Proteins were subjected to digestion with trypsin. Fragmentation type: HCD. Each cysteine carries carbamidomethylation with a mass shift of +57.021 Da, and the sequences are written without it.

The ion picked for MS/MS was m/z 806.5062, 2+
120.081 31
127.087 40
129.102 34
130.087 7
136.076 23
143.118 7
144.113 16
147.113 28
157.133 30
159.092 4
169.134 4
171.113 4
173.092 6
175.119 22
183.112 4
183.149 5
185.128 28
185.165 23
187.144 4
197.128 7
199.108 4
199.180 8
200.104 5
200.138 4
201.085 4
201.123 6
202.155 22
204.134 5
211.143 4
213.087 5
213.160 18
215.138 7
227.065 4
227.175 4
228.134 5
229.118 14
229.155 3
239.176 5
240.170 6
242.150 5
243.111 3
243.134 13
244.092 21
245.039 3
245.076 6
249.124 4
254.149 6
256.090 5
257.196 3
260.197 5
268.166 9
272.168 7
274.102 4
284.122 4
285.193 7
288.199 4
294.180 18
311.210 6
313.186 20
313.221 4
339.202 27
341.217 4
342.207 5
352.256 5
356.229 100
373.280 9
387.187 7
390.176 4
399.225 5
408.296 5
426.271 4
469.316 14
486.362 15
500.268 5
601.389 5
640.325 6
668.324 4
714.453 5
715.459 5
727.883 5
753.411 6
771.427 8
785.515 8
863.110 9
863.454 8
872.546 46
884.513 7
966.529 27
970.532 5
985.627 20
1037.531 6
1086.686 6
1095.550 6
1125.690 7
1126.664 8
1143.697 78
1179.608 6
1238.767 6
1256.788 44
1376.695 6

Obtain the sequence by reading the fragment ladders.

The precursor at m/z 806.5062, charge 2+, has a neutral mass of 1610.998 Da.

y series, C-terminal end first, starting from the mass of water plus a proton (19.018):
y1 147.113: +128.095 = K
y2 260.197: +113.084 = L/I
y3 373.280: +113.083 = L/I
y4 486.362: +113.082 = L/I
y5 601.389: +115.027 = D
y7 785.515: +184.126 = a gap that may be A + L/I (this step gives no order)
y8 872.546: +87.031 = S
y9 985.627: +113.081 = L/I
y10 1086.686: +101.059 = T
y11 1143.697: +57.011 = G
y12 1256.788: +113.091 = L/I
From the final y ion to the full peptide (MH+): 355.22 = a gap of unknown composition

The b series is read from the N-terminus and starts from a proton (1.007):
b2 228.134: +227.127 = a gap that may be A + R, or L/I + N, or Q + V (this step gives no order)
b3 356.229: +128.095 = K
b4 469.316: +113.087 = L/I
b? 1126.664: +657.348 = a gap of unknown composition

Result: (227.127 Da)KLGTLS(184.126 Da)DLLLK, incomplete where a mass is shown. Mass does not tell L from I, so L stands for either.

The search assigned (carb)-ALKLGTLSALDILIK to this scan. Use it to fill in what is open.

227.127 = (carb)-AL (calculated 227.127)
184.126 = AL (calculated 184.121)
The peptide's calculated mass is 1610.997 Da.

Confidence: almost certain, 98%
Peaks accounted for: 129.10 is y1-H2O, 130.09 is y1-NH3, 147.11 is y1, 200.14 is a2, 228.13 is b2, 260.20 is y2, 339.20 is b3-NH3, 356.23 is b3, 373.28 is y3, 387.19 is SALD internal, 469.32 is b4, 486.36 is y4, 601.39 is y5, 785.52 is y7, 872.55 is y8, 985.63 is y9, 1086.69 is y10, 1125.69 is y11-H2O, 1126.66 is b11, 1143.70 is y11, 1238.77 is y12-H2O, 1256.79 is y12